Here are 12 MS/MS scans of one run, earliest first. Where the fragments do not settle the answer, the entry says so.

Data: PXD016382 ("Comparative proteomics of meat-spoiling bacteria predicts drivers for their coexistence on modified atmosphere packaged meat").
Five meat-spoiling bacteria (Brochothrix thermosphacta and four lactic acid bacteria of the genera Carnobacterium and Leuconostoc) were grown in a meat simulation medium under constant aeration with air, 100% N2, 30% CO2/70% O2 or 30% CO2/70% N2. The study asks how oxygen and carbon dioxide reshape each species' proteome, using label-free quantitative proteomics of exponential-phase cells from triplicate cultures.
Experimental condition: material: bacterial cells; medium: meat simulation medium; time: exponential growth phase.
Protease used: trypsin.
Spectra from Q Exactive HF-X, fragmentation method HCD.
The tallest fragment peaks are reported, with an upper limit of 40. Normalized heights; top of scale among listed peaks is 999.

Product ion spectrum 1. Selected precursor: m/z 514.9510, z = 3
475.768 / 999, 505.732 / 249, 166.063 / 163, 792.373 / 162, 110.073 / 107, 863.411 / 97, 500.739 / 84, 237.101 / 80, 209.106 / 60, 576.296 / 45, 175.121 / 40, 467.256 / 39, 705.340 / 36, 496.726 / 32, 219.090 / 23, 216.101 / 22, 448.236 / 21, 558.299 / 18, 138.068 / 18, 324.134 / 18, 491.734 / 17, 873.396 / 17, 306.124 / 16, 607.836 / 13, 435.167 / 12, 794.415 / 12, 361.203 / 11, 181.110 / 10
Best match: SQIVGTDANGKPVTR
ID confidence: fairly confident
Precursor error: +9.7 ppm
Fragment matches: 175.12 y1, 558.30 y11^2+, 607.84 y12^2+, 216.10 b2, 467.26 b5-18, 576.30 b12-17^2+

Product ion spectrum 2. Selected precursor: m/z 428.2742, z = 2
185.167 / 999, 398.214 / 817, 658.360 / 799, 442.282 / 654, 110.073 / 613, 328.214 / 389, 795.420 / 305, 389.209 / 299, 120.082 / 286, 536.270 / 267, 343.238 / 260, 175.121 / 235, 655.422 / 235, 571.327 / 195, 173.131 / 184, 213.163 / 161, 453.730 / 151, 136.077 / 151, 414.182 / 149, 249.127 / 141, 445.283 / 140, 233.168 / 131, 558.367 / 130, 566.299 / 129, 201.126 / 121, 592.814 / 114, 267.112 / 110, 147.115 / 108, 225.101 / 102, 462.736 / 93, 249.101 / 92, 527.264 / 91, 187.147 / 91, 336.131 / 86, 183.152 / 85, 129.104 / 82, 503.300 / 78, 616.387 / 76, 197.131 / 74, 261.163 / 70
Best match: ISPLVQAK
ID confidence: fairly confident
Precursor error: +13.2 ppm
Fragment matches: 147.12 y1, 445.28 y4, 558.37 y5, 655.42 y6, 328.21 y6^2+, 201.13 b2, 129.10 y1-18, 173.13 a2
Likely co-fragmented peptide: VIFEHSEPAVR, charge 3, m/z 428.57; its peaks: 175.12 y1, 213.16 b2, 442.28 y4, 571.33 y5, 658.36 y6, 795.42 y7

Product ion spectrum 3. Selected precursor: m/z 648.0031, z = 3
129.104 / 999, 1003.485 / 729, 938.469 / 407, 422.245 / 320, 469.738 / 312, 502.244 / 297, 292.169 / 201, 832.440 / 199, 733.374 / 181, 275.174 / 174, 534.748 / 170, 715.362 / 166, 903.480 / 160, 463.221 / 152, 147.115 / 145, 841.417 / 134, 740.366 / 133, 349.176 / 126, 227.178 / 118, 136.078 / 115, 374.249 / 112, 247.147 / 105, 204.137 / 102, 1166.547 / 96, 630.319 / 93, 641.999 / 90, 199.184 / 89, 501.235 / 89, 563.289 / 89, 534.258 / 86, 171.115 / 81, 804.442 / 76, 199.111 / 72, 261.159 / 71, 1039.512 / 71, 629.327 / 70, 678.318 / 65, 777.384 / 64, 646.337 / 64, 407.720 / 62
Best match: FRGDGISVATPTGSTAYNK
ID confidence: confident
Precursor error: +14.5 ppm
Fragment matches: 147.12 y1, 261.16 y2, 740.37 y7, 841.42 y8, 938.47 y9, 469.74 y9^2+, 1039.51 y10, 646.34 b6, 733.37 b7, 832.44 b8, 903.48 b9, 129.10 y1-18, 715.36 b7-18, 407.72 b8-18^2+, 804.44 a8, 642.00 precursor-18^3+, 136.08 Y immonium
Likely co-fragmented peptide: KYPEVDWTEK, charge 2, m/z 647.83; its peaks: 292.17 b2, 563.29 y4, 678.32 y5, 777.38 y6, 1003.49 y8, 1166.55 y9

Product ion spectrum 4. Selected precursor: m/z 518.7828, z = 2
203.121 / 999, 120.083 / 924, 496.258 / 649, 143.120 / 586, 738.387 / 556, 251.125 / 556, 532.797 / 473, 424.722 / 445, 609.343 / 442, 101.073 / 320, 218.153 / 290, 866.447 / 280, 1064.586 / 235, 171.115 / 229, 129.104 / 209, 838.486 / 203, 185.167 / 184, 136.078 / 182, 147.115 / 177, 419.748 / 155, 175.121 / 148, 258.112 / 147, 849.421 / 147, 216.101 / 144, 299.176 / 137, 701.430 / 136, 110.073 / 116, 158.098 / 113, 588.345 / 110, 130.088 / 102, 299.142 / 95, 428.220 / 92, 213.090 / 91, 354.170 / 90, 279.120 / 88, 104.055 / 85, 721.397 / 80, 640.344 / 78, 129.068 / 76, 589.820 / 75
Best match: GLQEIASYR
ID confidence: confident
Precursor error: +15.6 ppm
Fragment matches: 175.12 y1, 496.26 y4, 609.34 y5, 738.39 y6, 866.45 y7, 171.12 b2, 299.18 b3, 428.22 b4, 849.42 y7-17, 424.72 y7-18^2+, 143.12 a2, 101.07 Q immonium, 136.08 Y immonium

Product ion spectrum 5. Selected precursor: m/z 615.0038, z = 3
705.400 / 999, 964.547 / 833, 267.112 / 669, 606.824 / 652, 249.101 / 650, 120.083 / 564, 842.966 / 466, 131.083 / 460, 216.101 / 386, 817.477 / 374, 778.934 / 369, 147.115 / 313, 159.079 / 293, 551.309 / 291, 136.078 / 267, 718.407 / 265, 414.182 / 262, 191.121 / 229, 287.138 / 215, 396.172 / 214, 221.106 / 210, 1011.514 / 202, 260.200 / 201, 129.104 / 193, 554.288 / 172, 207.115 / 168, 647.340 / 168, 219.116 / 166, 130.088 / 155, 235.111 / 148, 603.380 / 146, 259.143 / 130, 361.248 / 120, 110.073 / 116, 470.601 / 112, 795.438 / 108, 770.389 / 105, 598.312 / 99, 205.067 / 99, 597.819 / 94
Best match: SAGAFPVDRENVGPSVIK
ID confidence: fairly confident
Precursor error: +14.1 ppm
Fragment matches: 147.12 y1, 260.20 y2, 705.40 y13^2+, 778.93 y14^2+, 842.97 y16^2+, 159.08 b2, 216.10 b3, 287.14 b4, 129.10 y1-18, 130.09 y1-17, 131.08 a2, 259.14 a4, 120.08 F immonium

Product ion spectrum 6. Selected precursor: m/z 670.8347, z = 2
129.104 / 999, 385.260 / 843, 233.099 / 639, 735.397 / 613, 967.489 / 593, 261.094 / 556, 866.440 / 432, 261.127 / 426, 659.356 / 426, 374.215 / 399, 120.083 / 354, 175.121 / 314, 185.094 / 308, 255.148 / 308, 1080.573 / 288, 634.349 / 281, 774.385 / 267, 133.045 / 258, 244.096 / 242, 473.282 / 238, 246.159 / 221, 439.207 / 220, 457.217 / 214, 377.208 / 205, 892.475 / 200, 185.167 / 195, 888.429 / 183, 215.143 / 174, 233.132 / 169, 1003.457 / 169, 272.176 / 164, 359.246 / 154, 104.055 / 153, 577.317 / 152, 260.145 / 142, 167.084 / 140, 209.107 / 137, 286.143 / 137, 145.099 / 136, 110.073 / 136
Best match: EMLTMTSGLTEK
ID confidence: confident
Precursor error: +13.8 ppm
Fragment matches: 377.21 y3, 634.35 y6, 735.40 y7, 866.44 y8, 967.49 y9, 1080.57 y10, 261.09 b2, 129.10 y1-18, 457.22 b4-18, 233.10 a2, 104.06 M immonium

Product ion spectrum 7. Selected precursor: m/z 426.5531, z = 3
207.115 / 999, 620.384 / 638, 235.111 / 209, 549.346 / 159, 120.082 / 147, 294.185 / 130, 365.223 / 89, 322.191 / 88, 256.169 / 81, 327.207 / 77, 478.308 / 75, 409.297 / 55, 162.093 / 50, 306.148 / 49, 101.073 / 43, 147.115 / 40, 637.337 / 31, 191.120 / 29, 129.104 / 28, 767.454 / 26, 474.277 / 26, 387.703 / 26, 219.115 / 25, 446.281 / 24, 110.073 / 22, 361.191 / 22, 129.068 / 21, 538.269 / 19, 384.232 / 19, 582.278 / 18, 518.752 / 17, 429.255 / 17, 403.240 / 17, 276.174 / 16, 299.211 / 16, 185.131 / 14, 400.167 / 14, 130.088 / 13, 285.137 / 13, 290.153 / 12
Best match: GALDFHVTDFR
ID confidence: fairly confident
Precursor error: +13.6 ppm
Fragment matches: 322.19 y2, 219.12 y3^2+, 538.27 y4, 637.34 y5, 387.70 y6^2+, 518.75 y8^2+, 129.07 b2, 101.07 a2, 110.07 H immonium, 120.08 F immonium

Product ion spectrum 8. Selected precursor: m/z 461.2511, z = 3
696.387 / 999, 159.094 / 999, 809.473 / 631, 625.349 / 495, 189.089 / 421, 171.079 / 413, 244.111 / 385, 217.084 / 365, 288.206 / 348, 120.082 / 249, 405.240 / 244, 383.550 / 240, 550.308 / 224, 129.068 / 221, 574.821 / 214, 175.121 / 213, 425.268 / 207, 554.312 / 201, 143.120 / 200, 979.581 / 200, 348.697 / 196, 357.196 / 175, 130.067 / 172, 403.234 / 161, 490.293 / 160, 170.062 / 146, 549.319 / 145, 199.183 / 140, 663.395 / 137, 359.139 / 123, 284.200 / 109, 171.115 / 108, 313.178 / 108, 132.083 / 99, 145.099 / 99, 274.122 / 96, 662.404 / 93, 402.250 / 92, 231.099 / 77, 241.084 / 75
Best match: TDWGIIAAEHLR
ID confidence: confident
Precursor error: +11.9 ppm
Fragment matches: 175.12 y1, 288.21 y2, 425.27 y3, 554.31 y4, 625.35 y5, 313.18 y5^2+, 696.39 y6, 348.70 y6^2+, 809.47 y7, 405.24 y7^2+, 979.58 y9, 490.29 y9^2+, 217.08 b2, 574.82 y10-17^2+, 189.09 a2, 143.12 int. GI-28, 171.12 int. GI, 244.11 int. WG, 284.20 int. GII, 357.20 int. WGI, 359.14 int. DWG, 159.09 W immonium

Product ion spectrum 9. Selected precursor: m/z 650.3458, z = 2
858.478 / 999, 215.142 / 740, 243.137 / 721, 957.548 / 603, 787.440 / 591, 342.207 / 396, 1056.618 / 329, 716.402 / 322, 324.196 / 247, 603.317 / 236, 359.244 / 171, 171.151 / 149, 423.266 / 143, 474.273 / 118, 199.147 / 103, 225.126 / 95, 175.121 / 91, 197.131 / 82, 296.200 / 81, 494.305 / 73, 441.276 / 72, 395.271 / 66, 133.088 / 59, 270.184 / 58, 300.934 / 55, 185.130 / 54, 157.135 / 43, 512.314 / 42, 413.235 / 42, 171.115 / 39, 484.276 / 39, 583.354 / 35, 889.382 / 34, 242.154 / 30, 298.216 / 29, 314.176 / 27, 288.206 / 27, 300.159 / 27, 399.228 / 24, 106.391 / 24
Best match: AILLAYFDDMK
ID confidence: tentative
Fragment matches: 889.38 y7, 185.13 b2, 298.22 b3, 157.14 a2

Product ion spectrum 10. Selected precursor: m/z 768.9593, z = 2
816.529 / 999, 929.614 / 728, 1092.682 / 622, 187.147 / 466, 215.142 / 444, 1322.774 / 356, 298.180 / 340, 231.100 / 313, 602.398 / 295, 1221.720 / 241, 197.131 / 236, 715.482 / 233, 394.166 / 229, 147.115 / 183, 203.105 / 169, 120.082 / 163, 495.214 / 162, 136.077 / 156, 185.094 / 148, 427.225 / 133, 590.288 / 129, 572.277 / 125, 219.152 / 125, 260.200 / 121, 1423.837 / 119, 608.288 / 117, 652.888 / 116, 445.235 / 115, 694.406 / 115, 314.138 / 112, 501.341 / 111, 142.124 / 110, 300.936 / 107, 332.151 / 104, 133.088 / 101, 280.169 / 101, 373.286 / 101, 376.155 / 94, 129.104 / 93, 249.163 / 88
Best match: ITTEYITLTQLLK
ID confidence: confident
Precursor error: +14.9 ppm
Fragment matches: 147.12 y1, 260.20 y2, 373.29 y3, 501.34 y4, 602.40 y5, 715.48 y6, 816.53 y7, 929.61 y8, 1092.68 y9, 1221.72 y10, 1322.77 y11, 215.14 b2, 445.24 b4, 129.10 y1-18, 652.89 y11-18^2+, 197.13 b2-18, 298.18 b3-18, 427.23 b4-18, 590.29 b5-18, 187.15 a2, 185.09 int. TT-18, 203.11 int. TT, 231.10 int. TE, 314.14 int. TTE-18, 332.15 int. TTE, 376.16 int. TEY-18, 394.17 int. TEY, 495.21 int. TTEY, 136.08 Y immonium

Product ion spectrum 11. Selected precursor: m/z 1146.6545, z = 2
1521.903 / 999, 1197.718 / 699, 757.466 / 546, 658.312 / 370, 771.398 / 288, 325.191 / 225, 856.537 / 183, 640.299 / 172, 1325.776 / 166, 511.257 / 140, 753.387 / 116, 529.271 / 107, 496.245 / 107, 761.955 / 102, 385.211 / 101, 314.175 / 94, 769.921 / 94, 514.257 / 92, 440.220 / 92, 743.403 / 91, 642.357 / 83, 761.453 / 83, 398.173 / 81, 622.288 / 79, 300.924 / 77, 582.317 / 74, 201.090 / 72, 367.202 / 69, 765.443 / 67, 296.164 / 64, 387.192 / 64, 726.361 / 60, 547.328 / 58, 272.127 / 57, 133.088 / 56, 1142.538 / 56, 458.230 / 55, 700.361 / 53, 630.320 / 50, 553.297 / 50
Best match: EIAAESGLPVQPMIVPISALTR
ID confidence: fairly confident
Precursor error: +16.8 ppm
Fragment matches: 547.33 y5, 757.47 y7, 856.54 y8, 1197.72 y11, 1325.78 y12, 1521.90 y14, 761.45 y14^2+, 314.18 b3, 385.21 b4, 514.26 b5, 658.31 b7, 771.40 b8, 296.16 b3-18, 367.20 b4-18, 496.25 b5-18, 640.30 b7-18, 753.39 b8-18, 630.32 a7, 743.40 a8, 201.09 int. AE, 272.13 int. AAE, 325.19 int. PVQ, 387.19 int. ESGL, 761.96 y14^2+ 13C

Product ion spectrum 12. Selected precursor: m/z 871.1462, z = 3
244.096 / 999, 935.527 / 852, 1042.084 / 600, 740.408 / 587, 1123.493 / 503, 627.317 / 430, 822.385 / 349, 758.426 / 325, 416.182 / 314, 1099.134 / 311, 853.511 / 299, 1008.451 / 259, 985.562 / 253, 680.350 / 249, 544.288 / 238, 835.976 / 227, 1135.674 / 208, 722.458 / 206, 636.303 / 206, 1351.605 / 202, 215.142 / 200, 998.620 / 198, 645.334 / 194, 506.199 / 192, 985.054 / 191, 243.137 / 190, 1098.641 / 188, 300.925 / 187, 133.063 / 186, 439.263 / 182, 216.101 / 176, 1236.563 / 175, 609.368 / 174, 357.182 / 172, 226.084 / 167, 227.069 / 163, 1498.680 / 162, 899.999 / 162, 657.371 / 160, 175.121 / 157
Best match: ATNELNVAQTGTLYHAVLEAVLQR
ID confidence: fairly confident
Precursor error: +15.4 ppm
Fragment matches: 175.12 y1, 998.62 y9, 1135.67 y10, 835.98 y15^2+, 900.00 y16^2+, 935.53 y17^2+, 985.05 y18^2+, 1042.08 y19^2+, 416.18 b4, 357.18 int. NEL, 985.56 y18^2+ 13C